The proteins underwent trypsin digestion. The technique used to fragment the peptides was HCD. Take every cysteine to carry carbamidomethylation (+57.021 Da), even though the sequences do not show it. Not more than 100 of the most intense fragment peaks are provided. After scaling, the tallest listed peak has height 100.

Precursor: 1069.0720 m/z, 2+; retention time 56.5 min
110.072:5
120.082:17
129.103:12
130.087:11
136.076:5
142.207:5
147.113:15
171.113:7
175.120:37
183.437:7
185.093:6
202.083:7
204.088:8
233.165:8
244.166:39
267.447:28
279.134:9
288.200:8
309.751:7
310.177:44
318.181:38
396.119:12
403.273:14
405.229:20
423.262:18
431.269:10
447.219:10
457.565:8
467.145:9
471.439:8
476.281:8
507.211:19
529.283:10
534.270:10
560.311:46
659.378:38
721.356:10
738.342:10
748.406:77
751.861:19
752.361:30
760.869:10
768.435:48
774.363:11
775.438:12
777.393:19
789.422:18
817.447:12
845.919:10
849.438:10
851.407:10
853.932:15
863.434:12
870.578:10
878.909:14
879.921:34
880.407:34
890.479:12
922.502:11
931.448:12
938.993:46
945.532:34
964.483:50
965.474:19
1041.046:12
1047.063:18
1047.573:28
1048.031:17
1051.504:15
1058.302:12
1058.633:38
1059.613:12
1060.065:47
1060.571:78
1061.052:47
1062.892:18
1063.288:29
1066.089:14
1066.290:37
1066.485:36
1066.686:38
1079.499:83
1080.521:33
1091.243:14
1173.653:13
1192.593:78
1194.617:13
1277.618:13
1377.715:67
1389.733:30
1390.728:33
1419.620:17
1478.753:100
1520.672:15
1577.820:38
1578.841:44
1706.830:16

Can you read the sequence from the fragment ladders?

For precursor m/z 1069.0720 and charge 2+: neutral mass 2136.129 Da.

y series from the C-terminal end, starting value H2O + H+ (19.018):
y1 175.120: +156.102 = R
y3 405.229: +230.109 = a gap, perhaps E + T, or M + V
y4 534.270: +129.041 = E
y6 748.406: +214.136 = a gap, perhaps L/I + T
y7 863.434: +115.028 = D
y8 964.483: +101.049 = T
y9 1079.499: +115.016 = D
y10 1192.593: +113.094 = L/I
y12 1377.715: +185.122 = a gap, perhaps G + K
y13 1478.753: +101.038 = T
y14 1577.820: +99.067 = V
From the last y ion to the intact peptide (MH+): 559.32 = an unread stretch

In the b series, reading runs from the N-terminus and begins at a proton (1.007):
b? 318.181: +317.174 = an unread stretch
b? 431.269: +113.088 = L/I
b? 560.311: +129.042 = E
b? 659.378: +99.067 = V
b? 817.447: +158.069 = a gap, perhaps A + S, or G + T
b? 945.532: +128.085 = K
b? 1058.633: +113.101 = L/I
b? 1173.653: +115.020 = D
b? 1389.733: +216.080 = a gap, perhaps D + T, or E + S

Given the precursor mass, the b ion at 817.447 and the y ion at 1377.715 break bonds that are 57.02 apart: G

Sequence with mass gaps: <317.174>LEVTGKLDTD<214.136>E<230.109>R. Leu and Ile weigh the same, so both are written L.

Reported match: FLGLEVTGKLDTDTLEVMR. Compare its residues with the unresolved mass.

Gap 317.174 -> FLG (317.174)
Gap 214.136 -> TL (214.132)
Gap 230.109 -> VM (230.109)
Total: 2136.114 Da calculated, 2136.129 Da from the precursor.

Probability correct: 0.99
Peak identities: 175.120 is y1; 405.229 is y3; 534.270 is y4; 748.406 is y6; 863.434 is y7; 964.483 is y8; 1079.499 is y9; 1192.593 is y10; 1377.715 is y12; 1478.753 is y13; 1577.820 is y14; 789.422 is y14++; 853.932 is y15++; 938.993 is y17++; 318.181 is b3; 431.269 is b4; 560.311 is b5; 659.378 is b6; 817.447 is b8; 945.532 is b9; 1058.633 is b10; 1173.653 is b11; 1389.733 is b13; 233.165 is a2; 403.273 is a4; 1060.065 is p-H2O++; 1060.571 is p-NH3++; 171.113 is internal LG; 120.082 is imm F; 1390.728 is b13 isotope